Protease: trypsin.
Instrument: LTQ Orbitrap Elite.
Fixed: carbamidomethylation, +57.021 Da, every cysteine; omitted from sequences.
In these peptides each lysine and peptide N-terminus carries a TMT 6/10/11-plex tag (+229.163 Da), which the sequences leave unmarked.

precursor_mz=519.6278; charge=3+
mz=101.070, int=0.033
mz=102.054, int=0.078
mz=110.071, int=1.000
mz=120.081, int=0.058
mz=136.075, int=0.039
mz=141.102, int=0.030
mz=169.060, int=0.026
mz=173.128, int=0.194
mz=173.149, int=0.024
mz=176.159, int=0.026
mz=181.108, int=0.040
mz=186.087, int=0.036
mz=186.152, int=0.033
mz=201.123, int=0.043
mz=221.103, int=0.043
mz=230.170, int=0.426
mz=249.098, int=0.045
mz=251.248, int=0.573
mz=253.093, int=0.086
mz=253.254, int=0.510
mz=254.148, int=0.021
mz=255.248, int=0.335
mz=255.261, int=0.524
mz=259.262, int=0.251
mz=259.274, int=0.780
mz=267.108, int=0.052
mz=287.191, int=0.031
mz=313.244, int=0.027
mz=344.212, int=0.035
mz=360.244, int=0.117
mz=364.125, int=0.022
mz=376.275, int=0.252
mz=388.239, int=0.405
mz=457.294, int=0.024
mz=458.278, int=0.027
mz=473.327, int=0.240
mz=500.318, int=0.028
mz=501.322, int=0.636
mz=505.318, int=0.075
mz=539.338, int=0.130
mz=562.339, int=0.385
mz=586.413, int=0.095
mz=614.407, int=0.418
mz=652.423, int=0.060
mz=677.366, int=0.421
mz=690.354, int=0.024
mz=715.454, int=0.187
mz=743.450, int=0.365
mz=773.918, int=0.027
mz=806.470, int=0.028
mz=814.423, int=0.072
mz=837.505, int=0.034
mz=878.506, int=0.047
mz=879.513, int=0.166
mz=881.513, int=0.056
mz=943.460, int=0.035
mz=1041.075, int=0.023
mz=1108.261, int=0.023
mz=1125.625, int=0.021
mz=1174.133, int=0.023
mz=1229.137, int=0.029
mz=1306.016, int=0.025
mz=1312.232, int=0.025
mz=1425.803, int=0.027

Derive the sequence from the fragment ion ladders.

Precursor m/z = 519.6278, charge = 3+, neutral mass = 1555.862 Da.

y ladder (C-terminus first), start = water + proton (19.018):
y1 376.275: +357.257 = K(+229.16)
y2 505.318: +129.043 = E
y3 562.339: +57.021 = G
y4 677.366: +115.027 = D
y5 814.423: +137.057 = H
y6 943.460: +129.037 = E
Gap from the last y ion to MH+: 613.41 = a gap, not read here

b ladder from the N-terminus, baseline proton = 1.007:
b1 287.191: +286.184 = G with the terminal +229.16
b2 388.239: +101.048 = T
b3 501.322: +113.083 = L/I
b4 614.407: +113.085 = L/I
b5 743.450: +129.043 = E

Match = GTILEHDGEK, mass (calc.) = 1555.861 Da. The mass differences alone cannot distinguish L from I.

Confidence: near certain
Peak assignments:
102.054	imm(E)
110.071	imm(H)
230.170	tag ion
249.098	internal EH-H2O
253.093	internal HD
267.108	internal EH
287.191	b1
360.244	a2
376.275	y1
388.239	b2
473.327	a3
501.322	b3
505.318	y2
562.339	y3
586.413	a4
614.407	b4
677.366	y4
715.454	a5
743.450	b5
814.423	y5
943.460	y6